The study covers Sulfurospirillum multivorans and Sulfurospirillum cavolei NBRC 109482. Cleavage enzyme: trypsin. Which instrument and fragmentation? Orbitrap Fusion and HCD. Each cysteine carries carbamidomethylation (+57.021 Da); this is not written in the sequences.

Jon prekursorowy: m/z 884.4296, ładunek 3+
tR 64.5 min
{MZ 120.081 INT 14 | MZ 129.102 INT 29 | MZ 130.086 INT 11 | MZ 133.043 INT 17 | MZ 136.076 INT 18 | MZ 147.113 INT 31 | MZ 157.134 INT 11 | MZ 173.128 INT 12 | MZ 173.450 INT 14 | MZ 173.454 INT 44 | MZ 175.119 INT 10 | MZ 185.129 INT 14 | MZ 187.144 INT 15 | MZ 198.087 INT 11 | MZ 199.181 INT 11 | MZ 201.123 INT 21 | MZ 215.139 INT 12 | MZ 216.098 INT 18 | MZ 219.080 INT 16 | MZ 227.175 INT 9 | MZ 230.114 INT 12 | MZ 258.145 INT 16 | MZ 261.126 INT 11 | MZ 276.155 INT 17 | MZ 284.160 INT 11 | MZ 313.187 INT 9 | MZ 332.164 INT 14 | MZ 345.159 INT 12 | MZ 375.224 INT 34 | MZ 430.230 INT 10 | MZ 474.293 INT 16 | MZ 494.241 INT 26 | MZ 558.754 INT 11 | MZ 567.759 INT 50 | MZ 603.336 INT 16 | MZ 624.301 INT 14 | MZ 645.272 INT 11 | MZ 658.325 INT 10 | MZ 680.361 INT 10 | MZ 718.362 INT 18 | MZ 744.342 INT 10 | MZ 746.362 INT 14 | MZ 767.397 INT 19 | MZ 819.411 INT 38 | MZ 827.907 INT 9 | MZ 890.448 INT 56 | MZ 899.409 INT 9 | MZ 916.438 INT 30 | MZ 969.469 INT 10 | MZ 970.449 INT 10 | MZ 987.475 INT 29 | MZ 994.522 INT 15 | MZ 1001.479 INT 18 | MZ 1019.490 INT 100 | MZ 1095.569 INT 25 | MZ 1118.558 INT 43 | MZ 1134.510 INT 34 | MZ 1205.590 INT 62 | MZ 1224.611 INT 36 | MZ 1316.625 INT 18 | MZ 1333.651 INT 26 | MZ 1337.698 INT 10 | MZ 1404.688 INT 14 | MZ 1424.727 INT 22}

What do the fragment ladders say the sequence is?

Precursor neutral mass is 2650.267 Da (m/z 884.4296, charge state 3+).

Series: y; read from: C-terminus; start: water plus a proton (19.018):
y1 147.113: +128.095 = K
y2 276.155: +129.042 = E
y3 375.224: +99.069 = V
y4 474.293: +99.069 = V
y5 603.336: +129.043 = E
y6 718.362: +115.026 = D
y7 819.411: +101.049 = T
y8 890.448: +71.037 = A
y9 1019.490: +129.042 = E
y10 1118.558: +99.068 = V
y11 1205.590: +87.032 = S
y12 1333.651: +128.061 = Q
y13 1404.688: +71.037 = A
From the final y ion to the full peptide (MH+): 1246.59 = a gap of unknown composition

b series, N-terminal end first, starting from the mass of a proton (1.007):
b2 201.123: +200.116 = a gap that could be L/I + S, or T + V
b4 430.230: +229.107 = a gap that could be Q + T
b? 916.438: +486.208 = a gap of unknown composition
b? 987.475: +71.037 = A
b? 1134.510: +147.035 = M(+15.99)

Across the two ladders, b 1134.510 to the complement of y 1404.688: 113.08 = L/I

Result: [200.116][229.107][486.208]AM[+15.9949]LAQSVEATDEVVEK, incomplete where a mass is shown. Leu and Ile weigh the same, so both are written L.

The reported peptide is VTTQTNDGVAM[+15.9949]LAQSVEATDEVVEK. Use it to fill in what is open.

The gap of 200.116 is VT, calculated 200.116.
The gap of 229.107 is TQ, calculated 229.106.
The gap of 486.208 is TNDGV, calculated 486.207.
Whole peptide: calculated 2650.264 Da, measured 2650.267.

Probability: 99%
Peak annotations:
- 129.102: y1-H2O
- 130.086: y1-NH3
- 147.113: y1
- 173.128: a2
- 198.087: TN-H2O internal
- 201.123: b2
- 216.098: TN internal
- 219.080: AM[+15.9949] internal
- 230.114: TQ internal
- 258.145: y2-H2O
- 261.126: M[+15.9949]L internal
- 276.155: y2
- 284.160: b3-H2O
- 313.187: LAQ internal
- 332.164: AM[+15.9949]L internal
- 375.224: y3
- 430.230: b4
- 474.293: y4
- 603.336: y5
- 658.325: y12-H2O 2+
- 718.362: y6
- 819.411: y7
- 890.448: y8
- 899.409: b9-NH3
- 916.438: b9
- 969.469: b10-H2O
- 970.449: b10-NH3
- 987.475: b10
- 1001.479: y9-H2O
- 1019.490: y9
- 1118.558: y10
- 1134.510: b11
- 1205.590: y11
- 1316.625: y12-NH3
- 1333.651: y12
- 1404.688: y13
Likely interfering peptide: ALCSLETNLSGFESIK, charge 2, m/z 884.94; its peaks: b2 185.129, b3 345.159, y6 680.361, y7 767.397, y9 994.522, y10 1095.569, y11 1224.611, y12 1337.698, y13 1424.727